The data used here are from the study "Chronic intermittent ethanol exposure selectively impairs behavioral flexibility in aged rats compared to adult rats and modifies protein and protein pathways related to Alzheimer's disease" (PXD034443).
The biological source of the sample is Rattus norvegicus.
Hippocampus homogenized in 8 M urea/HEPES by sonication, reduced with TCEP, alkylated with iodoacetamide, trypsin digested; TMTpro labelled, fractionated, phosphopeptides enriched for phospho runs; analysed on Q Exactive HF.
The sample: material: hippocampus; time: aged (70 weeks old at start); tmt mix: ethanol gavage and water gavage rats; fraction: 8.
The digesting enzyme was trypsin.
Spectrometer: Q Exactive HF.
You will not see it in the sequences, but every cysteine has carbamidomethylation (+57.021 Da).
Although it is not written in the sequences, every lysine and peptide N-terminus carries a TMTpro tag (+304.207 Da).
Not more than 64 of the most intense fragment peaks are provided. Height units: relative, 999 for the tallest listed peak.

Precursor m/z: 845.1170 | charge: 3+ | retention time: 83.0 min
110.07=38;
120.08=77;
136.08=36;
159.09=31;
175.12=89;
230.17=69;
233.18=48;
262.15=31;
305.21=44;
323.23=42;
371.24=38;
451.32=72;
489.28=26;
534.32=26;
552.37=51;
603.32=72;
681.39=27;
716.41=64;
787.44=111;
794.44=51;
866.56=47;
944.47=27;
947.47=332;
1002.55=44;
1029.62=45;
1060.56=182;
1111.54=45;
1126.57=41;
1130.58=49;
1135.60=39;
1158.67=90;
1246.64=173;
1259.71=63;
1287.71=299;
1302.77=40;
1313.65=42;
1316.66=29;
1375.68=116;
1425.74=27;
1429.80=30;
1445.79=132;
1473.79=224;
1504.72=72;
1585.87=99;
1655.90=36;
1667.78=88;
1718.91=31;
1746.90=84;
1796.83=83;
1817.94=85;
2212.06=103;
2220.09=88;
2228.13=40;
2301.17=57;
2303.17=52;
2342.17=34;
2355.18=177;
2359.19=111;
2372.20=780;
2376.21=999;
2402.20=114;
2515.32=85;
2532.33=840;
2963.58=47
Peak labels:
y1	175.12
y2	262.15
y4	489.28
y5	603.32
y6	716.41
y7	787.44
y8	947.47
y9	1060.56
y10	1246.64
y11	1375.68
y12	1504.72
y13	1667.78
y14	1796.83
b2	866.56
b3	1029.62
b4	1158.67
b5	1287.71
b6	1473.79
b8	1746.90
b9	1817.94
a5	1259.71
a6	1445.79
a8	1718.91
imm. Y	136.08
imm. W	159.09
cleaved tag	305.21
Best match: KEYEEWICAINNISR
Conf.: 0.99
Molecular formula: C100[13C]14H179N25[15N]4O33S | Calculated mass: 2532.3292 Da | Mass error: -0.0 ppm | Backbone bonds with an ion: 13 of 14 | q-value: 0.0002 | Protein: DCC-interacting protein 13-beta (Appl2, B4F779) | Observed mass: 2532.329 Da